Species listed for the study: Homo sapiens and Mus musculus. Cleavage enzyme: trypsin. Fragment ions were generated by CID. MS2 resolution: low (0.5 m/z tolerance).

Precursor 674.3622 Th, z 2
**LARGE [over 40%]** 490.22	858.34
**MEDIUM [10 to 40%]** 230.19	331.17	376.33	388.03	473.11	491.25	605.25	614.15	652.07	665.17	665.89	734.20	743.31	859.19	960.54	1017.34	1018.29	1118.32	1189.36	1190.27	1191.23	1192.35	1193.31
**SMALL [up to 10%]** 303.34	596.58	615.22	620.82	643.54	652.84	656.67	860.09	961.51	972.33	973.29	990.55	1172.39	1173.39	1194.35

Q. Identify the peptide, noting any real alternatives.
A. (tmt)-TGPEEDNK(tmt) (confidence 99%)

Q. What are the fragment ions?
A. a1 at 303.34, b1 at 331.17, y1 at 376.33, b2 at 388.03, y2-NH3 at 473.11, y2 at 490.22, y2 isotope at 491.25, y3 at 605.25, b4 at 614.15, b4 isotope at 615.22, p-H2O^2+ at 665.17, y4 at 734.20, b5 at 743.31, b6 at 858.34, b6 isotope at 859.19, y6 at 960.54, y6 isotope at 961.51, b7 at 972.33, b7 isotope at 973.29, y7 at 1017.34, y7 isotope at 1018.29

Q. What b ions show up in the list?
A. b1, b2, b4, b5, b6 and b7.